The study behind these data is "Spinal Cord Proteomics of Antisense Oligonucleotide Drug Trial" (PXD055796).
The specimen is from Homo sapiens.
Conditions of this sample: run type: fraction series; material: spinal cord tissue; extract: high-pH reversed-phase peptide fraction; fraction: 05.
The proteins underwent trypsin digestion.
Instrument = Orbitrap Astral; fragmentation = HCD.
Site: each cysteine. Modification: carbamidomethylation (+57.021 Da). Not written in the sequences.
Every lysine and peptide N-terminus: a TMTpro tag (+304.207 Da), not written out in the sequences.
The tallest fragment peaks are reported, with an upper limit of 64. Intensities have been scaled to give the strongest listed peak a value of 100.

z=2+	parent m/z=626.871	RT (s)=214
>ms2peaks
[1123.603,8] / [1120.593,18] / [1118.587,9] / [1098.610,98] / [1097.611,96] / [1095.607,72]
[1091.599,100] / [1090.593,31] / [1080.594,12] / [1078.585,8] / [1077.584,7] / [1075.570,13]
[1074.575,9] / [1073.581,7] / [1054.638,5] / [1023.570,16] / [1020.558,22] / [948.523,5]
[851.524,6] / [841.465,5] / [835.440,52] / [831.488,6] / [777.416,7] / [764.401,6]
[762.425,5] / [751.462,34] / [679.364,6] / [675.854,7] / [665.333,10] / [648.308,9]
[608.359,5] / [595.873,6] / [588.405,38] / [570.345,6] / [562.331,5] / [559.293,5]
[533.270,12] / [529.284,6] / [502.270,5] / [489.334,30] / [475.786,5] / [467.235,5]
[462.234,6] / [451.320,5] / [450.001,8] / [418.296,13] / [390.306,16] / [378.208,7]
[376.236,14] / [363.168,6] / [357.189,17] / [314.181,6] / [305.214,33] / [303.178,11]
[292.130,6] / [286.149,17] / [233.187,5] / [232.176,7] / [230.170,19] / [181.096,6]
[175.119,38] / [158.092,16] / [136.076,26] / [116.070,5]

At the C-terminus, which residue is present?
R, that is, arginine.

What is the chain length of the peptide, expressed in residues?
9 residues.

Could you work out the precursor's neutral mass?
1251.727 Da, i.e. (m/z − 1.00728) × 2.

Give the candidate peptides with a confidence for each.
LAVYQAGAR (very high, 99%)

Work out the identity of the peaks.
136.08 -> Imm-Y, 158.09 -> y(1)-NH3+, 175.12 -> y(1)+, 286.15 -> y(3)-NH3+, 303.18 -> y(3)+, 305.21 -> tag ion, 357.19 -> y(4)-NH3+, 363.17 -> int. YQA, 390.31 -> a(1)+, 418.30 -> b(1)+, 462.23 -> int. AVYQ, 489.33 -> b(2)+, 502.27 -> y(5)+, 588.41 -> b(3)+, 648.31 -> y(6)-NH3+, 665.33 -> y(6)+, 751.46 -> b(4)+, 764.40 -> y(7)+, 835.44 -> y(8)+

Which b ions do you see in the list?
b1, b2, b3 and b4.